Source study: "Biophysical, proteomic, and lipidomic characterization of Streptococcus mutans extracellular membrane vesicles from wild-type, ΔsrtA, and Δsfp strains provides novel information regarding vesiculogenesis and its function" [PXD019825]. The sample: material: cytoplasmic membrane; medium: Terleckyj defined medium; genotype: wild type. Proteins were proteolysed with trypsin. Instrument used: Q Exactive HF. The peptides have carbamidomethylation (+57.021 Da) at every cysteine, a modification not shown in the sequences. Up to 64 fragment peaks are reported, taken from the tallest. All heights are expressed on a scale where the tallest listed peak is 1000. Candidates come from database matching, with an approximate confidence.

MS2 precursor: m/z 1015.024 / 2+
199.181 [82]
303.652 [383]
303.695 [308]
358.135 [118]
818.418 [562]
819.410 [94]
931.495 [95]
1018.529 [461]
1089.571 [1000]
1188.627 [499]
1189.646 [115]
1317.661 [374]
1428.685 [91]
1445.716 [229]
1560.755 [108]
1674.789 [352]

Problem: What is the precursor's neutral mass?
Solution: Take the m/z, subtract 1.00728, multiply what remains by 2, and you get 2028.033 Da.

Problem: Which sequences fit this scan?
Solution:
1) LLQNDQEVASISQEWLR | 99%

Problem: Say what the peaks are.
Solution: 199.181: a2, 358.135: internal-QND, 818.418: y6, 931.495: y7, 1018.529: y8, 1089.571: y9, 1188.627: y10, 1317.661: y11, 1428.685: y12-NH3, 1445.716: y12, 1560.755: y13, 1674.789: y14

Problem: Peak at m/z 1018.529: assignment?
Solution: Ion: y8. m/z: 1018.529. Corresponds to the last 8 residues (SISQEWLR), charge 1+.

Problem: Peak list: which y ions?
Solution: y6, y7, y8, y9, y10, y11, y12, y13 and y14.

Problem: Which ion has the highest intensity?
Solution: At m/z 1089.571: y9, corresponding to the last 9 residues (ASISQEWLR), charge 1+.

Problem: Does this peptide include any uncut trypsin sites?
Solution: The peptide contains none.